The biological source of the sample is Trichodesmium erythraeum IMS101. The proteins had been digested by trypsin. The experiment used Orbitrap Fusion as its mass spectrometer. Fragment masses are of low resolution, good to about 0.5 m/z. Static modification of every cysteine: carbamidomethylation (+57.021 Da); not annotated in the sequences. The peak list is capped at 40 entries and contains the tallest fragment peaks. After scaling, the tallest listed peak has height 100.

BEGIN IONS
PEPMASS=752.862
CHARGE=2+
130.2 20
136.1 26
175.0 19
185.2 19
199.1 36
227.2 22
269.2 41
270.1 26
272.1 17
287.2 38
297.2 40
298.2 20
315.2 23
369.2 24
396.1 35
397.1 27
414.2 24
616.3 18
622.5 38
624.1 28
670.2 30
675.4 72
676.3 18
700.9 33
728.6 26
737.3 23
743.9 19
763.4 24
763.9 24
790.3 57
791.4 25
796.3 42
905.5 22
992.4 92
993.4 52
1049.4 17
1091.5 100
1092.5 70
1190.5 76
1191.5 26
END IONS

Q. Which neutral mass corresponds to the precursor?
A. 1503.709 Da, where the mass equals 2 times (m/z − 1.00728).

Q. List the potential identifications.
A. QWVVSDDSWQVR
Confidence in the match: confident

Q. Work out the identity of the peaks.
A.
  1091.5 y9
  992.4 y8
  1190.5 y10
  675.4 y5
  1092.5 y9 13C
  790.3 y6
  993.4 y8 13C
  297.2 b2-H2O
  287.2 a2
  396.1 b3-H2O or y6^2+
  1191.5 y10 13C
  791.4 y6 13C
  414.2 b3
  315.2 b2
  905.5 y7
  175.0 y1
  743.9 p-H2O^2+
  676.3 y5 13C

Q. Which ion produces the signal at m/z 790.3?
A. Identity of m/z 790.3: y6 - the last 6 residues (DSWQVR), charge 1+.